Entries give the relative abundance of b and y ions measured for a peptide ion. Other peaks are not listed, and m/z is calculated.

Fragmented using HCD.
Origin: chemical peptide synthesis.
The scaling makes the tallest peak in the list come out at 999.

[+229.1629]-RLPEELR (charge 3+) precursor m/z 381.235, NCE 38
175.119 829 y1
193.639 689 b1 2+
288.203 999 y2
322.174 210 y5 2+
363.229 460 b4 2+
386.271 110 b1
417.246 529 y3
427.750 430 b5 2+
484.292 150 b6 2+
546.288 589 y4
643.341 749 y5
756.425 150 y6

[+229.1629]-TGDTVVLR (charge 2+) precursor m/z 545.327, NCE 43
175.119 919 y1
288.203 110 y2
331.218 130 b1
387.271 70 y3
388.239 100 b2
486.340 50 y4
503.266 829 b3
587.388 999 y5
604.314 490 b4
702.414 80 y6
703.382 400 b5
759.436 80 y7
802.451 160 b6

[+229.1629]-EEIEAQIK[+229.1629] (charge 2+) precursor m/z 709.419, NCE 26
359.213 490 b1
376.276 999 y1
488.255 559 b2
489.360 410 y2
601.339 480 b3
617.418 250 y3
688.456 549 y4
730.382 679 b4
801.419 370 b5
817.498 460 y5
929.478 420 b6
930.582 280 y6
1042.562 589 b7
1059.625 390 y7

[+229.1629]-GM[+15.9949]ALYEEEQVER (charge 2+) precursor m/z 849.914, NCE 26
175.119 999 y1
531.289 500 y4
660.331 500 y5
789.374 500 y6

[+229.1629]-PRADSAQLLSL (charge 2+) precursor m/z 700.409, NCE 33
132.102 30 y1
219.134 180 y2
332.218 30 y3
414.232 20 b6 2+
478.262 569 b7 2+
534.804 999 b8 2+
591.346 569 b9 2+
634.862 310 b10 2+
669.388 60 b4
827.457 30 b6
955.516 150 b7
1068.600 150 b8
1181.684 60 b9

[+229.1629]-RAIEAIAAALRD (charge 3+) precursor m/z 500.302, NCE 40
134.045 40 y1
193.639 200 b1 2+
229.158 140 b2 2+
285.700 60 b3 2+
290.146 70 y2
350.221 909 b4 2+
385.740 569 b5 2+
403.230 100 y3
442.282 430 b6 2+
457.308 40 b2
474.267 300 y4
477.800 739 b7 2+
513.319 809 b8 2+
545.304 589 y5
548.837 320 b9 2+
570.393 30 b3
605.379 30 b10 2+
616.341 999 y6
699.435 280 b4
729.425 220 y7
770.472 280 b5
800.462 190 y8
883.556 40 b6
929.505 60 y9
954.593 50 b7
1025.630 50 b8
1042.589 30 y10
1096.668 40 b9
1113.626 20 y11

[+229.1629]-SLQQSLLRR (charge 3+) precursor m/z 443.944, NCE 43
166.114 20 y2 2+
175.119 999 y1
222.656 30 y3 2+
279.198 50 y4 2+
317.202 869 b1
322.714 40 y5 2+
331.220 40 y2
386.743 30 y6 2+
430.286 699 b2
450.772 40 y7 2+
507.314 30 y8 2+
557.388 10 y4
558.345 310 b3
578.356 20 b8 2+
644.420 30 y5
686.403 60 b4
772.479 10 y6
773.435 40 b5
886.520 10 b6
999.604 10 b7

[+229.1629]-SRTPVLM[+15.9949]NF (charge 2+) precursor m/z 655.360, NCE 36
166.086 250 y1
280.129 361 y2
317.202 42 b1
385.740 472 b5 2+
427.165 111 y3
442.282 999 b6 2+
473.303 250 b2
515.799 513 b7 2+
572.821 250 b8 2+
671.404 55 b4
736.370 55 y6
770.472 611 b5
883.556 805 b6
1030.592 69 b7

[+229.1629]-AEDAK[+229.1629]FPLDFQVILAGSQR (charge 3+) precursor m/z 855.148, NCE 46
175.119 490 y1
301.207 280 b1
303.178 60 y2
390.210 50 y3
430.250 250 b2
447.231 110 y4
487.290 350 b5 2+
518.268 190 y5
545.277 999 b3
560.824 340 b6 2+
609.350 40 b7 2+
616.314 220 b4
631.352 170 y6
665.892 100 b8 2+
723.406 539 b9 2+
744.436 200 y7
796.940 70 b10 2+
843.505 90 y8
860.969 120 b11 2+
971.563 50 y9
973.572 60 b5
1118.632 250 y10
1120.640 40 b6
1233.659 30 y11
1346.743 20 y12
1443.795 60 y13

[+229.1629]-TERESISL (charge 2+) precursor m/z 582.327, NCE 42
132.102 441 y1
219.134 999 y2
331.218 264 b1
332.218 59 y3
373.206 411 b4 2+
416.722 881 b5 2+
417.222 279 y7 2+
460.260 514 b2
473.264 264 b6 2+
516.780 646 b7 2+
704.394 235 y6
745.404 44 b4
832.436 162 b5
833.436 176 y7
945.520 59 b6

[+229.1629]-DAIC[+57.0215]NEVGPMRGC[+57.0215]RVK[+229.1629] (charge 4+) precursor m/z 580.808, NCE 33
335.538 39 y6 3+
345.197 376 b1
376.276 661 y1
411.569 39 y8 3+
416.234 428 b2
424.752 91 y5 2+
430.576 78 y9 3+
463.599 999 y10 3+
475.344 182 y2
506.613 52 y11 3+
529.318 714 b3
568.323 91 y7 2+
597.971 91 y13 3+
615.962 208 b14 3+
616.849 117 y8 2+
635.665 39 y14 3+
645.360 363 y9 2+
659.344 311 y15 3+
689.349 260 b4
694.894 208 y10 2+
759.416 78 y11 2+
803.392 221 b5
816.437 91 y12 2+
896.453 78 y13 2+
932.435 272 b6

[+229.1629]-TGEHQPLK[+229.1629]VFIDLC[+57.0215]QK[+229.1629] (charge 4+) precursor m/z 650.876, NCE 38
252.671 10 y2 2+
327.674 490 b4 2+
331.218 30 b1
332.686 100 y3 2+
376.276 450 y1
388.239 50 b2
391.703 999 b5 2+
440.230 50 b6 2+
450.603 110 b8 3+
483.626 160 b9 3+
496.772 30 b7 2+
504.334 420 y2
517.282 679 b3
532.648 80 b10 3+
570.343 20 b11 3+
608.685 170 b12 3+
626.352 170 y8 2+
654.341 569 b4
664.365 380 y3
675.401 70 b8 2+
724.935 50 b9 2+
777.449 160 y4
782.399 150 b5
798.469 60 b10 2+
804.981 80 y9 2+
855.011 20 b11 2+
861.523 50 y10 2+
892.476 150 y5
910.049 450 y11 2+
912.525 130 b12 2+
969.067 20 b13 2+
1005.560 50 y6
1152.628 50 y7
1251.697 20 y8

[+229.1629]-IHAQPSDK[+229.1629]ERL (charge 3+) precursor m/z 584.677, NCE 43
132.102 56 y1
240.660 492 b2 2+
276.179 127 b3 2+
288.203 295 y2
340.208 267 b4 2+
343.254 999 b1
387.755 324 y4 2+
417.246 84 y3
480.313 971 b2
537.311 211 y7 2+
551.350 676 b3
601.341 84 y8 2+
636.859 225 y9 2+
679.409 436 b4
705.389 436 y10 2+
732.914 141 b9 2+
774.503 211 y4
976.562 70 y6
978.521 127 b7
1073.615 549 y7
1201.674 56 y8
1272.711 169 y9